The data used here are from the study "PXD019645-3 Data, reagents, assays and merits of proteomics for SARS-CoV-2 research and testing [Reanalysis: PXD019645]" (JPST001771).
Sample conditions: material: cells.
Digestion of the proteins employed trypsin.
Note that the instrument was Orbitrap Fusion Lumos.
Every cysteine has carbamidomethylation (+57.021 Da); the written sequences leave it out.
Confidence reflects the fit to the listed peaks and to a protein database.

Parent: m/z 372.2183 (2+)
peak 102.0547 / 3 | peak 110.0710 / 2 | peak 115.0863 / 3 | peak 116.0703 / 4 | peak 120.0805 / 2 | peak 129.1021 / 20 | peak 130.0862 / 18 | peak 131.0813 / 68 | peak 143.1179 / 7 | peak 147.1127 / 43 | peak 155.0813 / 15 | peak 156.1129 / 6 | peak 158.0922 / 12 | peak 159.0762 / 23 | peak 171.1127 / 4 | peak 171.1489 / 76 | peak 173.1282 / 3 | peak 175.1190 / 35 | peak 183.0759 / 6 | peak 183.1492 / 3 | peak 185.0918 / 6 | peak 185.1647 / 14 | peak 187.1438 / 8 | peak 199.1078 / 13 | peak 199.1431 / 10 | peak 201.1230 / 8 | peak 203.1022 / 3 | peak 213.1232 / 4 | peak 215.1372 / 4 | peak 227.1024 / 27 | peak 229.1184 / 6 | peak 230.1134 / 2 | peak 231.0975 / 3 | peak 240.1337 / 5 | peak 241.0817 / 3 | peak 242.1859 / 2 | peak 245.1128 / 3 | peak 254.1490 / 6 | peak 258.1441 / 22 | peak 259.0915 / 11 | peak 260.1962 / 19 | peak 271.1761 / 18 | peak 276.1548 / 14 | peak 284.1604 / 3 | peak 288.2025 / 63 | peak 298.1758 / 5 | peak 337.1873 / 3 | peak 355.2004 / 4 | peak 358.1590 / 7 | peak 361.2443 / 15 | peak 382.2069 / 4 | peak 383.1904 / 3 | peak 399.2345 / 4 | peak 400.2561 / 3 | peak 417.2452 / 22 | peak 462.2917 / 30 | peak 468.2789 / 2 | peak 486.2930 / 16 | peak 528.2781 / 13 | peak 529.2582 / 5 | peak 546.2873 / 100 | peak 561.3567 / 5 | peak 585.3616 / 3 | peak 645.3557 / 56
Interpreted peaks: 147.1127 y1 +K, 276.1548 y2 +E, 486.2930 y4 +IP, 585.3616 y5 +V, 159.0762 b2 +SA, 258.1441 b3 +V, 468.2789 b5 +IP, 129.1021 y1-H2O, 130.0862 y1-NH3, 355.2004 y3-H2O, 240.1337 b3-H2O, 131.0813 a2, 102.0547 imm(E)
Peptide: SAVIPEK (moderate, 65%) or TGVLEPK (very weak, 5%)
Observed mass: 742.422 Da